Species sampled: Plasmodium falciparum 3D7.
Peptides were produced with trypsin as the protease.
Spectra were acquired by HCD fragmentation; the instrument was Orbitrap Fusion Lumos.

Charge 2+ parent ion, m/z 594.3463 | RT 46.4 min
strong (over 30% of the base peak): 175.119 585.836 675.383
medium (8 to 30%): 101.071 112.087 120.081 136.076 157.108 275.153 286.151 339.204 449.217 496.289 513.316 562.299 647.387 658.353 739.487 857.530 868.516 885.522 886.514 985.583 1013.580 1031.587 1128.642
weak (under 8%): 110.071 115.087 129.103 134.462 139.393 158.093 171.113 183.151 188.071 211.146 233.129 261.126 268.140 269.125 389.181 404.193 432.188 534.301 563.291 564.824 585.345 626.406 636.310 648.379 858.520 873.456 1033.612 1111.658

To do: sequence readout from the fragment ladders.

Precursor neutral mass is 1186.678 Da (m/z 594.3463, charge state 2+).

Beginning at water plus a proton (19.018), read the y ions from the C-terminus:
y1 175.119: +156.101 = R
y(n) 513.316: +338.197 = residues left unassigned
y(n) 626.406: +113.090 = L/I
y(n) 739.487: +113.081 = L/I
y(n) 868.516: +129.029 = E
y(n) 1031.587: +163.071 = Y
Last y ion to whole peptide (MH+): 156.10 = R

The b-ion series, read from the N-terminus, with a start of 1.007 (one proton):
b(n) 449.217: +448.210 = residues left unassigned
b(n) 562.299: +113.082 = L/I
b(n) 675.383: +113.084 = L/I
b(n) 885.522: +210.139 = a gap that could be L/I + P
b(n) 1013.580: +128.058 = Q
Delta mass, final b ion to full peptide (MH+ minus water): 156.09 = R

What the steps support is RYELL<gap 210.139>QR; they leave the rest open. Any L could be I.

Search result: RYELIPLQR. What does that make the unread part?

210.139 Da is PL, whose residues add up to 210.137.
The peptide's calculated mass is 1186.682 Da.

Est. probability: 0.99
Explained peaks: imm(Q) 101.071, imm(R-17) 112.087, imm(Y) 136.076, y1-18 157.108, y1-17 158.093, y1 175.119, internal IP-28 183.151, internal IP 211.146, y2-17 286.151, internal PLQ 339.204, b3-17 432.188, b3 449.217, y4-17 496.289, y4 513.316, a4 534.301, b4 562.299, precursor-18(2+) 585.345, precursor-17(2+) 585.836, y5 626.406, a5 647.387, b5-17 658.353, b5 675.383, y6 739.487, a7 857.530, y7 868.516, b7 885.522, a8 985.583, b8 1013.580, y8 1031.587